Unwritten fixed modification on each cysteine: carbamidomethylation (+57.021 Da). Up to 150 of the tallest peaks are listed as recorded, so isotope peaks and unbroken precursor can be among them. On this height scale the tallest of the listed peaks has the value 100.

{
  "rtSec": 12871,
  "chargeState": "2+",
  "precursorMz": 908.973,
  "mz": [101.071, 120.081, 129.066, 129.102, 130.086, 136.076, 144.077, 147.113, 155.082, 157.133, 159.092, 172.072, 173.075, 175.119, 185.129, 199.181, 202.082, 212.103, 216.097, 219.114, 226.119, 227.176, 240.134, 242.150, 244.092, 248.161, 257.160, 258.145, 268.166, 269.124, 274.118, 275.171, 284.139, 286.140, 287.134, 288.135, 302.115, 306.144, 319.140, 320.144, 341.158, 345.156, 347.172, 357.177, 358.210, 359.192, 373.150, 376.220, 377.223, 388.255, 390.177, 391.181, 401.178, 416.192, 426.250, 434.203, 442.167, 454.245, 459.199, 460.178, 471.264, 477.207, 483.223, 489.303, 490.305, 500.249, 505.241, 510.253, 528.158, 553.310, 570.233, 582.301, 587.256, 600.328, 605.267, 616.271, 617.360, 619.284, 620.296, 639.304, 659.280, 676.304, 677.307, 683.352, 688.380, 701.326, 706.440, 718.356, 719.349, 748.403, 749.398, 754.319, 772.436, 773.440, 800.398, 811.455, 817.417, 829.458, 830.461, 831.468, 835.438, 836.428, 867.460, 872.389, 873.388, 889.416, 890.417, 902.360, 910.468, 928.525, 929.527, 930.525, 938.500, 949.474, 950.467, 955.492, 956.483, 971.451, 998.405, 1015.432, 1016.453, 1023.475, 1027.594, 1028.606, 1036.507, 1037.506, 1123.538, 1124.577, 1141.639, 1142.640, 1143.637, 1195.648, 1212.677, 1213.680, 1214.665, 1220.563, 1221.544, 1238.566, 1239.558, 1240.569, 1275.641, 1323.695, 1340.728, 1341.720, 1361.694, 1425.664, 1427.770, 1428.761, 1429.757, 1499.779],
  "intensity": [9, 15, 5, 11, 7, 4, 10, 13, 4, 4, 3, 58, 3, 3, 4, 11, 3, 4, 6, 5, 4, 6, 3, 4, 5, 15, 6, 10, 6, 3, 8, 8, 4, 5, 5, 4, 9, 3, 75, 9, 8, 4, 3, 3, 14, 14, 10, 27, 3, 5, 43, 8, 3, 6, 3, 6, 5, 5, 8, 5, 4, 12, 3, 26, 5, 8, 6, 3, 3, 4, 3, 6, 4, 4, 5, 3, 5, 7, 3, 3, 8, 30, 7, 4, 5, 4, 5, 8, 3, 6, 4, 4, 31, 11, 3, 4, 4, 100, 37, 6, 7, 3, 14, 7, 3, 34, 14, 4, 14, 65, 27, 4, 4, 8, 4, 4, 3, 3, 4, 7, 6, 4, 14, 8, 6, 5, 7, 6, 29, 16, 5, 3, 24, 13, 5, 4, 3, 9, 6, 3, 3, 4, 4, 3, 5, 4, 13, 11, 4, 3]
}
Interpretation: (+43.01)-QFASQANVVGPWIQTK - near certain
From protein: Alpha-actinin-4 (ACTN4, O43707)
Residues: 653-668
Species: Homo sapiens
Residues whose order the peaks leave open: P11-W12
Peak labels:
y7: 829.46
b2: 319.14
y8: 928.53
b1: 172.07
b3: 390.18
y7 isotope: 830.46
b8: 889.42
y6: 772.44
b6: 676.30
y10: 1141.64
y8 isotope: 929.53
y3: 376.22
y4: 489.30
y11: 1212.68
y10 isotope: 1142.64
y2: 248.16
imm(F): 120.08
y3-NH3: 359.19
y9: 1027.59
y3-H2O: 358.21
b8 isotope: 890.42
y13: 1427.77
y11 isotope: 1213.68
y1: 147.11
b4: 477.21
y6 isotope: 773.44
y1-H2O: 129.10
y13 isotope: 1428.76
a1: 144.08
b3-NH3: 373.15
b2-NH3: 302.12
imm(Q): 101.07
b2 isotope: 320.14
b6-NH3: 659.28
b4-H2O: 459.20
internal-GPW: 341.16
b3 isotope: 391.18
b8-NH3: 872.39
y1-NH3: 130.09
b6 isotope: 677.31
y7 2nd isotope: 831.47
internal-SQ: 216.10
internal-FASQ: 434.20
y4 isotope: 490.31
internal-ASQ: 287.13
b4-NH3: 460.18
internal-GPWI: 454.25
internal-FA: 219.11
b5: 605.27
y10 2nd isotope: 1143.64
internal-GP: 155.08
y12: 1340.73
internal-FAS-H2O: 288.14
y8 2nd isotope: 930.53
internal-IQ: 242.15
internal-PW: 284.14
b5-H2O: 587.26
y13 2nd isotope: 1429.76
y12-NH3: 1323.70
imm(W): 159.09
y3 isotope: 377.22
y11-NH3: 1195.65
internal-FAS: 306.14
internal-SQAN: 401.18
b8-NH3 isotope: 873.39
internal-ASQ-H2O: 269.12
y12 isotope: 1341.72
b1 isotope: 173.08
b9-NH3: 971.45

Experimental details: The origin of the sample is Homo sapiens. Experimental condition: material: cell line; strain: KURAMOCHI. Proteolysis was carried out with trypsin. The technique used to fragment the peptides was HCD.